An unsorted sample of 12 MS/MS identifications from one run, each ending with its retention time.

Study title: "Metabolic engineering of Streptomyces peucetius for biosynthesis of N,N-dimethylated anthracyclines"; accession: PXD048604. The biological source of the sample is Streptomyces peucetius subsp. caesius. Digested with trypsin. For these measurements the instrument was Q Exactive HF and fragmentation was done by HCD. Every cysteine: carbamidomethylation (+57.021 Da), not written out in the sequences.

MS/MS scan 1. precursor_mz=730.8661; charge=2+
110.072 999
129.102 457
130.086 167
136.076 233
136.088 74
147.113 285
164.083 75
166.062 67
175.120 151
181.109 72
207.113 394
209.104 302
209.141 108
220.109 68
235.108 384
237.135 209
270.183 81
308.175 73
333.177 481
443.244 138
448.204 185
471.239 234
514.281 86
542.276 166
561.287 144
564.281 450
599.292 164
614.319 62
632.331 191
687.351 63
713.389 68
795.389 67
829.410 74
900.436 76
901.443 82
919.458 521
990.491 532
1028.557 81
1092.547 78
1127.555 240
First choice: AYVHAGMVALDGEK
Estimated confidence: 99%
Other possibilities: none in contention
Fragment assignments:
Imm-H	110.072
y10+	990.491
y9+	919.458
y3+	333.177
y1-H2O+	129.102
y11++	564.281
a2+	207.113
b2+	235.108
HA internal	209.104
y1+	147.113
y11+	1127.555
b4+	471.239
Imm-Y	136.076
VH internal	237.135
y6+	632.331
y4+	448.204
y1-NH3+	130.086
b5+	542.276
b6+	599.292
y5+	561.287
a4+	443.244
VH-CO internal	209.141
a5+	514.281
y9-H2O+	901.443
b9+	900.436
b8+	829.410
VHA internal	308.175
HA-CO internal	181.109
y7-H2O+	713.389
y6-H2O+	614.319
Recorded at 35.5 min

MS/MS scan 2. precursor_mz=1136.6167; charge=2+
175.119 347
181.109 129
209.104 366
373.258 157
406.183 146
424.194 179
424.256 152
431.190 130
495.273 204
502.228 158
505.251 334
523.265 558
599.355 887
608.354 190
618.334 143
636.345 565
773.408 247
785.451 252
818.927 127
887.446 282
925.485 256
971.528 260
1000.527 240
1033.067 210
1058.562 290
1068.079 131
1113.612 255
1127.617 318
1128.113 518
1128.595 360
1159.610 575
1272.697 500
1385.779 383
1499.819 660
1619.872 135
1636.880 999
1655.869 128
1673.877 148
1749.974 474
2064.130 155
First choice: HAGGTVIHNLITSWSVPEVVR
Estimated confidence: 99%
Other possibilities: none in contention
Fragment assignments:
y14+	1636.880
y5+	599.355
y13+	1499.819
y10+	1159.610
b7+	636.345
b6+	523.265
precursor-NH3++	1128.113
y11+	1272.697
y15+	1749.974
y12+	1385.779
b2+	209.104
y1+	175.119
b6-H2O+	505.251
precursor-H2O++	1127.617
y9+	1058.562
b9+	887.446
y8+	971.528
b11+	1113.612
y7+	785.451
b8+	773.408
b10+	1000.527
a7+	608.354
b5+	424.194
y3+	373.258
y19+	2064.130
b16+	1673.877
b5-H2O+	406.183
b7-H2O+	618.334
y14-NH3+	1619.872
y20++	1068.079
a2+	181.109
b16-H2O+	1655.869
Recorded at 59.2 min

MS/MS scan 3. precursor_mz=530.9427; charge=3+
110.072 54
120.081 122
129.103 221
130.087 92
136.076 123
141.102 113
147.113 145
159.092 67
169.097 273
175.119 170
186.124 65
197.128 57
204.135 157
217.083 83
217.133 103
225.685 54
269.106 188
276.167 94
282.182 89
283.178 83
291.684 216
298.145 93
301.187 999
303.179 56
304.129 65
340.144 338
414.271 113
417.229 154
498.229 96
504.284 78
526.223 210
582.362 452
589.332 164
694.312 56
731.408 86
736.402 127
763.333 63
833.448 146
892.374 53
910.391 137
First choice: MHAWPASEVPALPGK
Estimated confidence: 99%
Other possibilities: none in contention
Fragment assignments:
y3+	301.187
y6+	582.362
b3+	340.144
PA internal	169.097
y1-H2O+	129.103
y6++	291.684
b4+	526.223
b2+	269.106
y2+	204.135
y1+	147.113
b8+	910.391
y4+	414.271
PA-CO internal	141.102
a4+	498.229
y1-NH3+	130.087
PAL internal	282.182
SE internal	217.083
y3-H2O+	283.178
Imm-W	159.092
y2-H2O+	186.124
b7-H2O+	763.333
VP internal	197.128
b6+	694.312
Imm-H	110.072
b8-H2O+	892.374
Recorded at 44.9 min

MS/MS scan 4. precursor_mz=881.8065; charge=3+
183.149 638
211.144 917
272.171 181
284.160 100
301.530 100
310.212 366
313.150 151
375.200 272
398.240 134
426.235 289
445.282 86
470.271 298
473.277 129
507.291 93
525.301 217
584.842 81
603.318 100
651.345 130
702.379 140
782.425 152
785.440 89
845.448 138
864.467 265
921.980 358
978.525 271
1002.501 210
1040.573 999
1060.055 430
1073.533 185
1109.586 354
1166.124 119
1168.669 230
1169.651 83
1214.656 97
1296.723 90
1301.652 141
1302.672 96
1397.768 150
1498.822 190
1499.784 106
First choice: SGAPLVYLDSAATTQKPLQVLDAER
Estimated confidence: 99%
Other possibilities: none in contention
Fragment assignments:
y9+	1040.573
PL internal	211.144
PL-CO internal	183.149
y19++	1060.055
PLV internal	310.212
y17++	921.980
y20++	1109.586
b5+	426.235
y3+	375.200
y18++	978.525
y16++	864.467
y10+	1168.669
b6+	525.301
y13+	1498.822
b4+	313.150
y12+	1397.768
y6+	702.379
a5+	398.240
PLVY internal	473.277
y21++	1166.124
y5+	603.318
y22++	1214.656
b6-H2O+	507.291
y11+	1296.723
y14++	785.440
y10++	584.842
Recorded at 58.2 min

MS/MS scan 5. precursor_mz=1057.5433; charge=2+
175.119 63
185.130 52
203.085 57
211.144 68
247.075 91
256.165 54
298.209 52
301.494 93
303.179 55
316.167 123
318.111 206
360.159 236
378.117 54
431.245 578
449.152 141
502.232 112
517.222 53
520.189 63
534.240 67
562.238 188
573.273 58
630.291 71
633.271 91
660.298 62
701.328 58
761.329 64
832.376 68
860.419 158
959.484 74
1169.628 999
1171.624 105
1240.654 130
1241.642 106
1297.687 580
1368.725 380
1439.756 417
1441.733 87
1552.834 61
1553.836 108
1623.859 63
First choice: IMDMAIAAGAPLVSLNDGAGAR
Estimated confidence: 99%
Other possibilities: none in contention
Fragment assignments:
y12+	1169.628
y14+	1297.687
y5+	431.245
y16+	1439.756
y15+	1368.725
b3+	360.159
DMA internal	318.111
b5+	562.238
y9+	860.419
MDMA internal	449.152
y13+	1240.654
MAI internal	316.167
y17+ M+1	1553.836
MD internal	247.075
y10+	959.484
PL internal	211.144
a5+	534.240
y1+	175.119
y18+	1623.859
y7+	660.298
y17+	1552.834
MA internal	203.085
y3+	303.179
AIA internal	256.165
MDM internal	378.117
AI internal	185.130
Recorded at 61.2 min

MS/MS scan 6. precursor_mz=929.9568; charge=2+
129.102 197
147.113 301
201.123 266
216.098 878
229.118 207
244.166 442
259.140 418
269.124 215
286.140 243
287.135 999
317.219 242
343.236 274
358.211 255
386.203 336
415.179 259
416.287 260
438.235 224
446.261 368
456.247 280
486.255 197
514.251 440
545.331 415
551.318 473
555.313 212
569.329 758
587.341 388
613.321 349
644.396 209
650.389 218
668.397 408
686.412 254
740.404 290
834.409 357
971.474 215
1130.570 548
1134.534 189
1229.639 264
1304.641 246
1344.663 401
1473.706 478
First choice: TGGAVEDVNDEQVVDAIK
Estimated confidence: 99%
Other possibilities: none in contention
Fragment assignments:
b4+	287.135
b3+	216.098
y10+	1130.570
y13+	1473.706
a4+	259.140
y5+	545.331
y12+	1344.663
y4+	446.261
b5+	386.203
y1+	147.113
EQVV internal	456.247
y11+	1229.639
a5+	358.211
VDA internal	286.140
b4-H2O+	269.124
y6+	644.396
y1-H2O+	129.102
Likely co-fragmented peptide: AIEEIGLYHPTYNPSR (2+), giving b6+ 613.321, y7+ 834.409, y8+ 971.474, y9+ 1134.534, y11+ 1304.641
Recorded at 42.2 min

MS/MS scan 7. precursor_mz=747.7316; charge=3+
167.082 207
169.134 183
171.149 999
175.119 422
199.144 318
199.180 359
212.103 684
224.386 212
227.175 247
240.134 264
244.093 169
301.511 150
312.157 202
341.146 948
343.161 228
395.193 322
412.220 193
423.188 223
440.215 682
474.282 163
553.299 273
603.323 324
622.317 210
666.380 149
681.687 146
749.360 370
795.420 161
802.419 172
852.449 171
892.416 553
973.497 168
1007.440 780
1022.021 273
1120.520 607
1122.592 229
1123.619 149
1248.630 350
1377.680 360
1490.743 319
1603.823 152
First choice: VVPNEVILEKIDSSDEWIR
Estimated confidence: 99%
Other possibilities: none in contention
Fragment assignments:
a2+	171.149
PNE internal	341.146
y8+	1007.440
PN internal	212.103
VPNE internal	440.215
y9+	1120.520
y7+	892.416
y1+	175.119
IL-CO internal	199.180
y10+	1248.630
y4+	603.323
y12+	1490.743
b2+	199.144
PNEVI internal	553.299
y17++	1022.021
IL internal	227.175
NEV internal	343.161
y13++	802.419
NE internal	244.093
y16++	973.497
y3+	474.282
y13+	1603.823
b12-H2O++	666.380
y17+++	681.687
Recorded at 59.6 min

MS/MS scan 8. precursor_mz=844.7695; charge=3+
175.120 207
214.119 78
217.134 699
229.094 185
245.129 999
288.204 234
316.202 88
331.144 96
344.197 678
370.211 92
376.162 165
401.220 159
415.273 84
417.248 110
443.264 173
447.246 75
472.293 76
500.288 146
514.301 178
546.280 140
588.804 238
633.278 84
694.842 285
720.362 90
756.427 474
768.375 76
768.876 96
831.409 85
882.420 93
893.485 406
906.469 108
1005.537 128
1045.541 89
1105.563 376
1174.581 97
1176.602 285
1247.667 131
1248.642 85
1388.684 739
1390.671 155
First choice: GVPFVVAVNNFPDAPDHPLEELR
Estimated confidence: 99%
Other possibilities: none in contention
Fragment assignments:
PF internal	245.129
y12+	1388.684
PF-CO internal	217.134
VPF internal	344.197
y6+	756.427
y7+	893.485
y9+	1105.563
y12++	694.842
y10+	1176.602
y10++	588.804
y2+	288.204
y1+	175.120
NN internal	229.094
PFVVA internal	514.301
VPFV internal	443.264
NNF internal	376.162
b4+	401.220
b5+	500.288
y3+	417.248
y13++ M+1	768.876
y15++	882.420
VN internal	214.119
y13++	768.375
a5+	472.293
y7++	447.246
Likely co-fragmented peptide: CLGALETLAAAGAWER (2+), giving b3+ 331.144, y8+ 831.409, y10+ 1045.541, y11+ 1174.581
Recorded at 62.2 min

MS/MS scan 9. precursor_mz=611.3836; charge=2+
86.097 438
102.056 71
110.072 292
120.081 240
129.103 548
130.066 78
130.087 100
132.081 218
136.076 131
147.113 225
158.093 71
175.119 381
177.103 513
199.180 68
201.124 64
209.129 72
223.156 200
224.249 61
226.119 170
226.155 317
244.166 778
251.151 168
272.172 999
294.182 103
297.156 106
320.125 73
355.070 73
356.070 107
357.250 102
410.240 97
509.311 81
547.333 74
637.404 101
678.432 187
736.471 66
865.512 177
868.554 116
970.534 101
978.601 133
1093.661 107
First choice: KPQALVVELPK
Estimated confidence: 99%
Other possibilities: none in contention
Fragment assignments:
y2+	244.166
y1-H2O+	129.103
Imm-L/I	86.097
b2+	226.155
y1+	147.113
b8+	865.512
b9+	978.601
y8+	868.554
y10+	1093.661
PQA internal	297.156
y3+	357.250
b6+	637.404
y1-NH3+	130.087
PQAL internal	410.240
PQALV internal	509.311
y10++	547.333
b2-NH3+	209.129
Imm-E	102.056
b7+	736.471
Recorded at 40.0 min

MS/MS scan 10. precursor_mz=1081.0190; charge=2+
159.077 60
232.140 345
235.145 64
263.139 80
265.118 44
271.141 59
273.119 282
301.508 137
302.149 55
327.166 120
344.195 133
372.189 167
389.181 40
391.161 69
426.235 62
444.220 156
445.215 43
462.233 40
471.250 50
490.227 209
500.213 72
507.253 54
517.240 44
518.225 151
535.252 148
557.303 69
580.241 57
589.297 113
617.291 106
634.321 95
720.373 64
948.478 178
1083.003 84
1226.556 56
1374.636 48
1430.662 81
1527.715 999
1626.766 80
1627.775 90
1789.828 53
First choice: TGNVYVPGFYDVEYLPDGR
Estimated confidence: 99%
Other possibilities: none in contention
Fragment assignments:
y13+	1527.715
y2+	232.140
b3+	273.119
y8+	948.478
b4+	372.189
y4+	444.220
b5-NH3+	518.225
b5+	535.252
a4+	344.195
b6-NH3+	617.291
b6+	634.321
y14+ M+1	1627.775
y12+	1430.662
y14+	1626.766
VY internal	263.139
y5+	557.303
VY-CO internal	235.145
y6+	720.373
b2+	159.077
GNV internal	271.141
PGFYD internal	580.241
y10+	1226.556
PGF internal	302.149
a5+	507.253
y15+	1789.828
b5-H2O+	517.240
Recorded at 60.9 min

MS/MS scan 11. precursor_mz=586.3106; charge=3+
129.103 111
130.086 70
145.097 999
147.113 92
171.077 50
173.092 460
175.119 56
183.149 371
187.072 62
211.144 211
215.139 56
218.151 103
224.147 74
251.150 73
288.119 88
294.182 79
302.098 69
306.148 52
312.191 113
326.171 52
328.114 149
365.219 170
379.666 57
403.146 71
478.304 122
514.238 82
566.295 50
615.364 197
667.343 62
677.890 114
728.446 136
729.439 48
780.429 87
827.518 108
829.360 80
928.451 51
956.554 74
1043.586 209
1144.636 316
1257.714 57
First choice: TADDPLTSEVIHLFAK
Estimated confidence: 99%
Other possibilities: none in contention
Fragment assignments:
a2+	145.097
b2+	173.092
PL-CO internal	183.149
y10+	1144.636
PL internal	211.144
y9+	1043.586
y5+	615.364
y3+	365.219
DDP internal	328.114
y6+	728.446
y4+	478.304
y12++	677.890
PLT internal	312.191
y1-H2O+	129.103
y7+	827.518
y2+	218.151
y1+	147.113
b3+	288.119
PLT-H2O internal	294.182
y8+	956.554
IH internal	251.150
b4+	403.146
y1-NH3+	130.086
ADD internal	302.098
AD internal	187.072
y11+	1257.714
LT internal	215.139
DPL internal	326.171
Recorded at 64.8 min

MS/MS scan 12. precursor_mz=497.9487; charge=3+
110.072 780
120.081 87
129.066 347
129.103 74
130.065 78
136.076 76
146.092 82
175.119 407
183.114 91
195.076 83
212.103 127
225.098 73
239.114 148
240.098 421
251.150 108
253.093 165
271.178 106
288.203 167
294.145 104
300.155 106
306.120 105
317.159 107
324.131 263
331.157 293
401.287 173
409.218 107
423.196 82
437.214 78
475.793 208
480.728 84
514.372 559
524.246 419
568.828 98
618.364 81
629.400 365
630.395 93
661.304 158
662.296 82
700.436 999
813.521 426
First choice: QQVADHLADLLLR
Estimated confidence: 99%
Other possibilities: none in contention
Fragment assignments:
y6+	700.436
Imm-H	110.072
y4+	514.372
y7+	813.521
b2-NH3+	240.098
b5-H2O+	524.246
y1+	175.119
y5+	629.400
b6-H2O++	331.157
ADH internal	324.131
y8++	475.793
y3+	401.287
y2+	288.203
DH internal	253.093
b6-H2O+	661.304
b2-H2O+	239.114
HL internal	251.150
b4-H2O+	409.218
y2-NH3+	271.178
LAD internal	300.155
y10++	568.828
b9-H2O++	480.728
b6-NH3+	662.296
VADH internal	423.196
y11++	618.364
ADHL internal	437.214
DH-CO internal	225.098
Recorded at 55.1 min